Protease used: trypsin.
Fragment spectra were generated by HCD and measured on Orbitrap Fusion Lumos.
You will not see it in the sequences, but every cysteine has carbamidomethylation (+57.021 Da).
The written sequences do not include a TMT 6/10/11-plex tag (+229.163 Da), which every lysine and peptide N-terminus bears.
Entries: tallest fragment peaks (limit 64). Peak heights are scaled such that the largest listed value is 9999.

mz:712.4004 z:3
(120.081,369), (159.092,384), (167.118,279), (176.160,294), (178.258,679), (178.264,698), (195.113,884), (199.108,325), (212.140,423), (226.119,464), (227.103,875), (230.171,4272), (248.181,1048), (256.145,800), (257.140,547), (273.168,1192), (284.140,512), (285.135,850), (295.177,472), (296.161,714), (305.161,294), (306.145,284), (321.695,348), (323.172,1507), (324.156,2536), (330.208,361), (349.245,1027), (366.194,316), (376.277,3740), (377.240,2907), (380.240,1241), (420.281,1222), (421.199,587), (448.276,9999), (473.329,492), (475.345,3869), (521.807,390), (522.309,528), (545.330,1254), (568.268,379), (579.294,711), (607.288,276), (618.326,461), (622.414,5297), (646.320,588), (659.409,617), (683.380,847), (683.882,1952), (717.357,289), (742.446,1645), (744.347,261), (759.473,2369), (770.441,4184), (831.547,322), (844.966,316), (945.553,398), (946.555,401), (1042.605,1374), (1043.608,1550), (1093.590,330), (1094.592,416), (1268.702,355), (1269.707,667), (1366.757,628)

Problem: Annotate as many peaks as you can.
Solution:
- 120.081: imm F
- 159.092: imm W
- 167.118: int(PP-CO)
- 195.113: int(PP)
- 199.108: int(PE-CO)
- 226.119: int(PQ)
- 227.103: int(PE)
- 230.171: cleaved tag
- 256.145: int(PW-CO)
- 257.140: int(HF-CO)
- 284.140: int(PW)
- 285.135: int(HF)
- 306.145: int(PPE-H2O)
- 323.172: int(PPQ)
- 324.156: int(PPE)
- 349.245: a1
- 376.277: y1
- 377.240: b1
- 380.240: y4^2+
- 420.281: a2
- 421.199: int(PWH)
- 448.276: b2
- 475.345: y2
- 521.807: y6^2+
- 545.330: b3
- 568.268: int(PWHF)
- 607.288: int(PPEPW)
- 622.414: y3
- 646.320: int(PPQPPE)
- 683.380: y9^2+
- 742.446: y4-NH3
- 744.347: int(PPEPWH)
- 759.473: y4
- 770.441: b5
- 945.553: y5
- 946.555: y5 isotope
- 1042.605: y6
- 1043.608: y6 isotope
- 1093.590: b8
- 1094.592: b8 isotope
- 1268.702: y8

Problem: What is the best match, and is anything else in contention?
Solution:
#1 FAPPQPPEPWHFVK, probability 0.99